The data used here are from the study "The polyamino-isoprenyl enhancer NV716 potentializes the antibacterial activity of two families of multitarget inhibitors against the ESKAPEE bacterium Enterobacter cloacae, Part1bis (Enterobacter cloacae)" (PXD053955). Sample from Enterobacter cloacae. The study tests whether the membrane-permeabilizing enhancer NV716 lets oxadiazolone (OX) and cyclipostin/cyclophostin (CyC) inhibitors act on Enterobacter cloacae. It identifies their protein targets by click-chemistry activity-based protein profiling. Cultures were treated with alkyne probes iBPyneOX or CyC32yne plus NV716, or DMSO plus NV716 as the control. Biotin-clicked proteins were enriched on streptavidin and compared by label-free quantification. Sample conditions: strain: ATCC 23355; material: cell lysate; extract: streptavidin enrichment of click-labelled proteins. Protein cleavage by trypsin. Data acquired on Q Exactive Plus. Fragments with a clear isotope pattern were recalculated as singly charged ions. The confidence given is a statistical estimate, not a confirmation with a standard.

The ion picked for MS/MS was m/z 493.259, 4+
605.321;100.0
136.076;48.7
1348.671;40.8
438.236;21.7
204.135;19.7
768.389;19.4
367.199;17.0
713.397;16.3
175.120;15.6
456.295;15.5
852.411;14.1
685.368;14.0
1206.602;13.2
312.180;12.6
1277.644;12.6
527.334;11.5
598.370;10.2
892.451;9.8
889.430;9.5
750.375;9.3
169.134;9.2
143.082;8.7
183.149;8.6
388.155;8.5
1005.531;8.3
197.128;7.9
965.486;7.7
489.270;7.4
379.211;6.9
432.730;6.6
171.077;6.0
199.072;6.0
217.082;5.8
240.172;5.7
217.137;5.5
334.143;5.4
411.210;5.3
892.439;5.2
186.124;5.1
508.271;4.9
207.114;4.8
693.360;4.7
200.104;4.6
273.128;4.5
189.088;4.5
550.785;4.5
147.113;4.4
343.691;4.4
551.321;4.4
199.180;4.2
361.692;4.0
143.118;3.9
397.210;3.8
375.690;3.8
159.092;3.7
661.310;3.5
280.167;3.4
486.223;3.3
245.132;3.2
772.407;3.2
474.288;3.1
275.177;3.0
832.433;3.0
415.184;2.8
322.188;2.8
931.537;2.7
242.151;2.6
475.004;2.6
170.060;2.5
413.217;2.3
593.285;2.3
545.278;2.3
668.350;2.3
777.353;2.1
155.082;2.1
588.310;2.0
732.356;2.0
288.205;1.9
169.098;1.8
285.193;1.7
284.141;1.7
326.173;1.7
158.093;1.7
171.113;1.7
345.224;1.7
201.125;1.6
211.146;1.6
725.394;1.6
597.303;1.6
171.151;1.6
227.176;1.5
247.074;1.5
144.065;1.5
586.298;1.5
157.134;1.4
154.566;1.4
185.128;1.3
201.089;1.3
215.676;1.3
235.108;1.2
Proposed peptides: {"AAGLAHFSHLIDDALAYGK": "tentative", "AAGLAHFSHLIDDAIAYGK": "tentative"}
Identified fragments (first sequence): Imm-Y = 136.076, b13 = 1348.671, y4 = 438.236, y2 = 204.135, y3 = 367.199, y8 = 852.411, b2 = 143.082, b10 = 1005.531, y9 = 965.486, int. GLAH = 379.211, b9 = 892.439, y2-H2O = 186.124, int. FS-CO = 207.114, b3 = 200.104, y1 = 147.113, y5 = 551.321, int. LI-CO = 199.180, int. GL-CO = 143.118, int. IDDA = 415.184, int. LAH = 322.188, int. AGL = 242.151, b7 = 668.350, int. GL = 171.113, int. LI = 227.176, int. LA-CO = 157.134, int. LA = 185.128, int. FS = 235.108